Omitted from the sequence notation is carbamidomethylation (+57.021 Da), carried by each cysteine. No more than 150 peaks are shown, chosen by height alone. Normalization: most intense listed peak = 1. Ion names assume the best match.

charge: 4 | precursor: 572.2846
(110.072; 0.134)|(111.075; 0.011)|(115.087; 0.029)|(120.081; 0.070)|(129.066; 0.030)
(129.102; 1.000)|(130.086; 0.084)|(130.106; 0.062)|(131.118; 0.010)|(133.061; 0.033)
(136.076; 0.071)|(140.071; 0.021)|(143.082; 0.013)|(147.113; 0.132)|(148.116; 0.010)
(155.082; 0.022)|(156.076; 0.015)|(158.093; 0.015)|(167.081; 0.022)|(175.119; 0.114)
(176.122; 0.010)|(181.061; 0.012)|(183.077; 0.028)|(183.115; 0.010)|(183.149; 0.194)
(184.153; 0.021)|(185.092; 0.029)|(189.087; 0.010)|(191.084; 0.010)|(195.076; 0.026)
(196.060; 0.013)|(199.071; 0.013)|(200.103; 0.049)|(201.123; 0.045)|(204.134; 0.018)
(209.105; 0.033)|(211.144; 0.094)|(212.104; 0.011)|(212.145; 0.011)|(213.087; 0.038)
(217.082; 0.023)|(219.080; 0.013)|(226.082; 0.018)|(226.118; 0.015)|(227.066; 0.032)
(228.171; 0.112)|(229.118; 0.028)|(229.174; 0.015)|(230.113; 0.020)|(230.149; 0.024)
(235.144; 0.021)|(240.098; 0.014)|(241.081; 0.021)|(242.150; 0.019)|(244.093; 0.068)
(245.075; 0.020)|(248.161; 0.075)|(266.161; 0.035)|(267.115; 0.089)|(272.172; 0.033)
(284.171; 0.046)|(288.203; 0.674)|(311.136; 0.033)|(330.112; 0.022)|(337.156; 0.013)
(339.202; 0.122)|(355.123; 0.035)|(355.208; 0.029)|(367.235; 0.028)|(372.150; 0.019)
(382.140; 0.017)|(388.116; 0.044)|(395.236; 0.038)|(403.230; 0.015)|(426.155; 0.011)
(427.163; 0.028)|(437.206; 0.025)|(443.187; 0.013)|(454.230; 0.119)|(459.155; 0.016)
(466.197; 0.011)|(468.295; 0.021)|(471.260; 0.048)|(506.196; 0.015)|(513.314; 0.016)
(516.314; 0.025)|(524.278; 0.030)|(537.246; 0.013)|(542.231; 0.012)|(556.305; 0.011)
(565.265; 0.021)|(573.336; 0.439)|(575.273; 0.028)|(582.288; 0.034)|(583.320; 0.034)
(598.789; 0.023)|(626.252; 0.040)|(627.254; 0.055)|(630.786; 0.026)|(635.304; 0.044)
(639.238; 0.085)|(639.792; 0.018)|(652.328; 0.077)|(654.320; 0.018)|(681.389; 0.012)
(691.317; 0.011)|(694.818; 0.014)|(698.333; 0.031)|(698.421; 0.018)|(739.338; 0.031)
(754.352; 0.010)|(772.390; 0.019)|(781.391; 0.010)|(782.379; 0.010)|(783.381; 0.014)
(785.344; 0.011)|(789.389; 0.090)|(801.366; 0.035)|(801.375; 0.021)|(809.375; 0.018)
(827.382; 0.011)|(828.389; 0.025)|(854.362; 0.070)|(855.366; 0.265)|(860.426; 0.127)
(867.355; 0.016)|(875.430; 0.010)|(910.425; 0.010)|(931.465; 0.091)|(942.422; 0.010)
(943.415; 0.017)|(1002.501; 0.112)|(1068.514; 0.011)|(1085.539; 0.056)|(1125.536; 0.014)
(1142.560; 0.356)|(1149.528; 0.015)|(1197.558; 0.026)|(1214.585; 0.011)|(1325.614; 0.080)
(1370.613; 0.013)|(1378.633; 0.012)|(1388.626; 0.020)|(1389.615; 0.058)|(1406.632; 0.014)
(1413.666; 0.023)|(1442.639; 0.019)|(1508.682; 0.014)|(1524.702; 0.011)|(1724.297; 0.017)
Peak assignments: 147.113 is y1 | 248.161 is y2 | 652.328 is y5 | 789.389 is y6 | 860.426 is y7 | 931.465 is y8 | 1002.501 is y9 | 1149.528 is y10 | 575.273 is y10++ | 639.792 is y11++ | 1406.632 is y12 | 739.338 is y13++ | 228.171 is b2 | 681.389 is b6 | 129.102 is y1-H2O | 130.086 is y1-NH3 | 230.149 is y2-H2O | 635.304 is y5-NH3 | 1085.539 is y10-CH4SO | 1214.585 is y11-CH4SO | 630.786 is y11-H2O++ | 1388.626 is y12-H2O | 1389.615 is y12-NH3 | 694.818 is y12-H2O++ | 211.144 is b2-NH3 | 339.202 is PLQ internal | 372.150 is QDQ internal | 443.187 is QDQA internal | 454.230 is PLQD internal | 582.288 is PLQDQ internal | 110.072 is Imm-H | 120.081 is Imm-F | 111.075 is Imm-H iso1 | 130.106 is y1-H2O iso1 | 148.116 is y1 iso1 | 212.145 is b2-NH3 iso1 | 229.174 is b2 iso1
Proposed peptide: VKPLQDQAQEM(+15.99)AAAHQEFTK
ID confidence: 99%
PTMs: oxidation on M11 | Calculated mass: 2285.1110 Da | Precursor mass error: -0.8 ppm | Backbone bonds with an ion: 13 of 19 | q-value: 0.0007 | Protein: SFRICE_005170 (LOC118272931, A0A2H1VSL0) | Protein positions: 200-219

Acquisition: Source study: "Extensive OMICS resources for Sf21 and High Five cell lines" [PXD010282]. The study covers Spodoptera frugiperda and Trichoplusia ni. Sample details: strain: Sf21; material: cells; extract: tryptic peptides, high pH reversed-phase prefractionated; method: MaxQuant Andromeda peak list, HCD FTMS. Enzymatic digestion was performed using trypsin. Charge deconvolution was applied to those fragments whose charge was readable.